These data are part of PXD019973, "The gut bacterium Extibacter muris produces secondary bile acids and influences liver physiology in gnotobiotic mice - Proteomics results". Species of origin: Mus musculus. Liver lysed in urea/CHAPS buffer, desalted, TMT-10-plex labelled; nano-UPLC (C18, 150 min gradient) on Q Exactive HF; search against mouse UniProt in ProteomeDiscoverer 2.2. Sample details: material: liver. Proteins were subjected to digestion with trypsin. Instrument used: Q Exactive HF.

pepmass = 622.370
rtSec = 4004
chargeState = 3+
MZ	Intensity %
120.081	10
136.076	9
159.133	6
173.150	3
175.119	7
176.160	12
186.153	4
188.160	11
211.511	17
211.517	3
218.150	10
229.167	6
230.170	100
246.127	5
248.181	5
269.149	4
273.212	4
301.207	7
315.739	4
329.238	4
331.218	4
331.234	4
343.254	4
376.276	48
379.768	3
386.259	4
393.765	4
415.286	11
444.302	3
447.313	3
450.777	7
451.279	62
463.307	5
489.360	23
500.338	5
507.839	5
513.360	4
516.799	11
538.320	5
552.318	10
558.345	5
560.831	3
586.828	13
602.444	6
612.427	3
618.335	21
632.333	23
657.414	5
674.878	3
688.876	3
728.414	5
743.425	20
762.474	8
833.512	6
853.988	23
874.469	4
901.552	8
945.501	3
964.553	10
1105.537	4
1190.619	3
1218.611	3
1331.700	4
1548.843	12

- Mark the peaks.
  376.276 (y1 +K(tmt)) | 489.360 (y2 +L) | 602.444 (y3 +L) | 762.474 (y4 +C(cam)) | 833.512 (y5 +A) | 964.553 (y6 +M) | 301.207 (b1 +(tmt)-A) | 393.765 (b3++ +K(tmt)Q) | 901.552 (b4 +D) | 451.279 (b4++) | 516.799 (b5++ +M) | 552.318 (b6++ +A) | 632.333 (b7++ +C(cam)) | 688.876 (b8++ +L) | 1190.619 (y8-NH3) | 273.212 (a1) | 230.170 (cleaved tag)

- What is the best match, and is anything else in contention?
  (tmt)-AK(tmt)QDMAC(cam)LLK(tmt)
Est. probability: 0.99
Also possible: none in contention